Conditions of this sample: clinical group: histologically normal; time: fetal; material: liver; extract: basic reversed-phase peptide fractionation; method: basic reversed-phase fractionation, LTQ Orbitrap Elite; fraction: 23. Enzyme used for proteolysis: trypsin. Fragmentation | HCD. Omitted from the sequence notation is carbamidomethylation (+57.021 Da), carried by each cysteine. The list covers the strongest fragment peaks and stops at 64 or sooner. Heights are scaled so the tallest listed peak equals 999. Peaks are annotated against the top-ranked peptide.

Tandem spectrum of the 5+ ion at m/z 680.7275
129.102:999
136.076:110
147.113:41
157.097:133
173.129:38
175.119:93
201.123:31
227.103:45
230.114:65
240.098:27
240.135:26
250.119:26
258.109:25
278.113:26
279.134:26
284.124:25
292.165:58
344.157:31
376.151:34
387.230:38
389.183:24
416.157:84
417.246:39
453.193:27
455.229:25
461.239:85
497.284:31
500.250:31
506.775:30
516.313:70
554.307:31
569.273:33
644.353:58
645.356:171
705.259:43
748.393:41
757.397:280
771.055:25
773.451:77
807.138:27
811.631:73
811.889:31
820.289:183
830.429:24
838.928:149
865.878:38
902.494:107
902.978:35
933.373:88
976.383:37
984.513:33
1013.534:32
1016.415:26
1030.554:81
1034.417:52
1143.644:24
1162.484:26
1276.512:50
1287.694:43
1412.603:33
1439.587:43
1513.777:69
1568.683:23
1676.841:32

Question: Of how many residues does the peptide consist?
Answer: Residues: 29.

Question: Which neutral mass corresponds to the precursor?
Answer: Taking the proton mass 1.00728 off the m/z and then multiplying by 5 gives 3398.601 Da.

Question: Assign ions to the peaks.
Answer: 129.10 a2, 136.08 imm(Y), 157.10 b2, 173.13 int. SL-28, 175.12 y1, 201.12 int. SL, 227.10 int. PE, 230.11 int. TQ, 240.10 int. QE-18, 250.12 int. NY-28, 258.11 int. QE, 278.11 int. NY, 284.12 int. PEG, 292.17 int. YK, 344.16 int. TQN, 387.23 y6^2+, 417.25 y3, 455.23 int. YKY, 506.78 y8-18^2+, 516.31 y4, 569.27 int. NYKY, 644.35 y11^2+, 645.36 y5, 748.39 y13-18^2+, 757.40 y13^2+, 771.06 y19^3+, 773.45 y6, 838.93 y14^2+, 902.49 y7, 902.98 y15^2+, 976.38 b9, 984.51 y16^2+, 1013.53 y8-17, 1030.55 y8, 1143.64 y9, 1287.69 y11, 1513.78 y13, 1676.84 y14

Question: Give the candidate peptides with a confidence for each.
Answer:
1) GVGSDRCEDITQNYKYPEGSLQEKEVLER (99%)